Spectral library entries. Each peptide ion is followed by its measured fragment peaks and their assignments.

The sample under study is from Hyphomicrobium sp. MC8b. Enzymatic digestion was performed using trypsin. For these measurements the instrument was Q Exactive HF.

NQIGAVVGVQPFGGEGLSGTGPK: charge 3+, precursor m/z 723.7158
157.097	13	?
157.133	15	?
169.134	10	?
175.118	21	?
185.128	14	?
185.164	9	?
197.129	9	?
201.123	47	?
216.097	10	internal GTG
217.134	46	?
226.082	18	b2-17
226.154	9	y2-18
228.134	18	internal GAV
229.118	95	?
243.109	49	b2
244.165	14	y2
245.128	10	?
256.165	10	internal VVG
285.155	13	internal GVQ
300.155	100	?
301.154	44	?
301.189	19	y3
356.191	17	b3
384.223	14	y4-18
396.190	5	b4-17
402.232	10	y4
413.236	12	?
442.301	9	?
444.291	15	?
459.256	24	y5
484.251	10	b5
521.280	17	?
546.287	38	y6
549.267	10	?
555.327	5	a6
566.292	10	b6-17
583.320	24	b6
602.298	6	y13(2+)
701.391	6	?
702.391	13	?
716.397	38	y8
739.406	15	b8
789.423	10	?
790.427	12	?
845.431	10	y9
862.472	10	?
875.452	5	?
876.454	15	?
902.456	19	y10
903.445	14	?
930.505	6	?
932.476	30	?
933.480	84	?
934.483	95	?
941.468	8	y11-18
959.479	66	y11
1031.547	22	?
1032.552	57	?
1033.550	93	?
1058.598	21	?
1106.546	30	y12
1146.623	14	?
1185.592	14	y13-18
1203.597	82	y13
Reliability: 0.99

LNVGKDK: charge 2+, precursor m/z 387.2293
55.055	2	?
70.066	3	?
72.081	31	Imm-V
84.081	28	Imm-K-17
86.097	100	Imm-L/I
110.072	6	?
129.102	31	y1-18
130.086	5	y1-17
141.102	3	?
147.113	4	y1
169.098	1	?
171.149	5	?
175.119	2	?
183.113	15	?
186.124	20	internal GK
200.139	1	a2
211.108	6	b2-17
213.126	4	?
214.119	2	internal NV
226.118	4	?
228.134	13	b2
244.130	2	y2-18
262.140	12	y2
263.139	1	?
301.151	5	internal GKD
389.711	1	?
390.238	2	y3
400.222	5	internal VGKD
429.246	2	y4-18
447.257	14	y4
546.325	6	y5
643.333	2	?
660.367	2	y6
Reliability: 0.99

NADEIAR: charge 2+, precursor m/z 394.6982
55.055	9	?
60.056	4	?
70.029	5	?
70.066	17	?
72.081	100	?
84.045	4	Imm-E-18
84.081	21	?
86.097	74	Imm-L/I
87.056	29	a1
88.040	46	Imm-D
96.045	3	?
99.056	5	?
102.055	14	Imm-E
110.071	9	?
112.087	4	Imm-R-17
113.071	17	?
114.066	9	?
115.051	3	?
115.087	3	?
116.071	3	?
120.081	17	?
124.039	3	?
129.102	29	?
130.086	4	?
136.076	3	?
141.066	37	?
142.110	3	?
147.112	18	?
155.080	2	?
157.134	14	internal IA-28
158.092	65	a2
159.076	8	internal AD-28
169.061	12	b2-17
173.128	8	?
175.119	54	y1
183.113	3	?
185.128	3	internal IA
186.087	33	b2
187.072	3	internal AD
201.123	27	?
212.734	10	?
226.081	3	?
229.128	10	y2-17
245.078	15	internal DE
246.156	32	y2
260.197	13	?
267.062	9	?
284.087	3	b3-17
297.119	3	?
301.113	4	b3
349.113	3	?
359.241	17	y3
470.271	12	y4-18
471.266	3	?
488.285	31	y4
489.280	3	?
603.306	23	y5
674.348	4	y6
684.329	8	?
Reliability: 0.99

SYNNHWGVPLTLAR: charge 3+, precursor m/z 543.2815
115.086	6	?
130.065	17	?
136.076	23	Imm-Y
142.122	5	?
143.116	9	?
157.097	13	?
158.092	12	y1-17
159.091	18	Imm-W
175.119	48	y1
178.085	4	?
183.149	39	?
184.107	10	?
185.165	11	?
187.144	100	?
199.180	23	?
200.140	4	?
211.143	15	?
212.103	58	?
213.761	10	?
215.138	17	?
223.108	45	a2
227.175	12	?
229.129	15	y2-17
235.081	4	?
246.154	10	y2
252.109	4	?
255.144	5	?
277.155	9	?
280.164	6	?
294.180	4	internal PLT-18
312.192	5	internal PLT
324.145	5	?
325.185	13	?
335.714	9	y6(2+)
348.139	4	?
349.126	4	?
359.238	9	y3
360.198	23	?
366.151	6	internal NNH
460.287	72	y4
517.255	9	?
546.279	43	?
555.357	4	y5-18
573.372	42	y5
588.251	10	a5
609.252	5	?
616.244	10	b5
646.290	5	?
659.359	27	?
670.425	67	y6
697.349	4	?
756.385	5	?
759.381	15	?
773.409	35	?
774.403	14	?
826.508	12	y8
842.323	6	b7-17
853.425	4	?
858.445	22	?
859.346	16	b7
870.275	4	?
870.456	73	?
958.413	4	b8
1012.588	10	y9
Reliability: 0.99

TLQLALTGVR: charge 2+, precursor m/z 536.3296
84.045	18	Imm-Q-17
84.081	10	?
86.097	49	Imm-L/I
88.040	3	?
101.071	61	Imm-Q
110.071	7	?
112.087	3	Imm-R-17
115.087	3	?
120.081	17	?
129.066	5	?
129.102	18	?
130.086	4	?
136.075	6	?
142.123	3	?
143.118	8	?
147.112	5	?
149.045	4	?
157.133	3	internal LA-28
158.092	6	y1-17
159.076	2	internal TG
167.055	13	?
169.096	3	?
169.133	3	?
173.128	7	?
175.119	27	y1
185.128	3	internal LA
187.144	100	a2
196.144	7	?
197.128	9	b2-18
201.123	4	?
214.155	9	internal LQ-28
215.139	20	b2
224.139	4	?
239.094	5	?
242.150	12	internal LQ
258.145	2	internal TGV
262.150	3	?
263.102	4	?
268.165	3	?
281.051	4	?
284.162	3	?
299.061	48	?
313.186	4	internal QLA
314.181	4	y3-17
325.187	4	b3-18
331.208	10	y3
343.196	11	b3
344.977	6	?
359.027	6	?
361.216	4	?
362.170	3	?
367.245	7	?
415.036	10	?
415.228	5	y4-17
420.258	11	y8-18(2+)
432.255	23	y4
545.339	24	y5
561.327	3	?
616.377	52	y6
658.367	5	?
729.460	44	y7
839.504	4	y8-18
840.498	11	y8-17
857.520	39	y8
Reliability: 0.99

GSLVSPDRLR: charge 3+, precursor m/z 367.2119
84.081	3	?
86.097	100	Imm-L/I
99.056	16	?
111.092	2	?
112.087	6	Imm-R-17
113.071	2	?
117.066	18	a2
120.081	7	?
127.050	5	b2-18
129.102	6	?
136.076	2	?
145.061	12	b2
155.117	3	?
157.097	3	internal SP-28
159.113	11	internal VS-28
173.128	17	internal SL-28
175.119	23	y1
185.092	2	internal SP
185.165	19	internal LV-28
187.108	6	internal VS
201.123	2	internal SL
212.139	7	?
212.717	8	?
213.160	7	internal LV
222.655	32	y3(2+)
240.134	9	b3-18
271.653	2	y4-17(2+)
288.202	8	y2
305.133	2	?
320.182	20	y5-17(2+)
328.696	24	y5(2+)
357.206	3	?
363.697	5	y6-17(2+)
372.211	42	y6(2+)
387.199	2	?
412.740	2	y7-18(2+)
421.745	35	y7(2+)
427.275	6	y3-17
444.305	3	y3
456.220	3	internal SPDR
478.285	9	y8(2+)
499.296	2	?
500.288	3	?
542.301	12	y4-17
587.311	3	?
596.351	2	?
638.365	2	y5-18
639.359	13	y5-17
656.381	3	y5
683.381	2	?
725.404	2	y6-18
726.390	7	y6-17
914.319	2	?
Reliability: 0.99